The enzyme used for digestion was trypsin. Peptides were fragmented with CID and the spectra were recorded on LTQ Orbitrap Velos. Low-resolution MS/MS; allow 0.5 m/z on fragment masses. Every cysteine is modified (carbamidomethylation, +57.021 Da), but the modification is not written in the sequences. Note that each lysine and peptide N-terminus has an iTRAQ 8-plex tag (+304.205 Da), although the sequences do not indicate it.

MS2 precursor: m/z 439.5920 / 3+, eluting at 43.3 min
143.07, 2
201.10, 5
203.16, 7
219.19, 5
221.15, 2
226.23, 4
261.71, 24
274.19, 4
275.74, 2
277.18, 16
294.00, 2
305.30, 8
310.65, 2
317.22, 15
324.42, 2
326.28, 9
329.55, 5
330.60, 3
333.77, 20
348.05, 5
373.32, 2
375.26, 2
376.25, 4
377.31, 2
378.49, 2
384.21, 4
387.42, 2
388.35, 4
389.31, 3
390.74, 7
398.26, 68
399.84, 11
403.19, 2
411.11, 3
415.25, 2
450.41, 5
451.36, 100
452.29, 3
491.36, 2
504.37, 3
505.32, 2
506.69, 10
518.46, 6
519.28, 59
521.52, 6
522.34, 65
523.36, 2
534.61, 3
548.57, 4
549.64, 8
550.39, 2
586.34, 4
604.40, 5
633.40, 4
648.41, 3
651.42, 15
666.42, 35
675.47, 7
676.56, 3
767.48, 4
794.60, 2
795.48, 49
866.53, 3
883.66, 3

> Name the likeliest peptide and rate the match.
#1 SSATSGAK	probable

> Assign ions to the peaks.
451.36 (y1); 398.26 (b6^2+); 522.34 (y2); 795.48 (b6); 666.42 (y4); 261.71 (y2^2+); 333.77 (y4^2+); 651.42 (b4); 317.22 (b4-18^2+); 326.28 (b4^2+); 767.48 (y5); 226.23 (y1^2+); 633.40 (b4-18); 452.29 (y1 M+1); 648.41 (y4-18); 866.53 (b7); 504.37 (y2-18); 523.36 (y2 M+1); 550.39 (b3)

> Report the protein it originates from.
Intraflagellar transport 43 (Ift43, A0A8I5ZRK4, Rattus norvegicus), residues 14 to 21.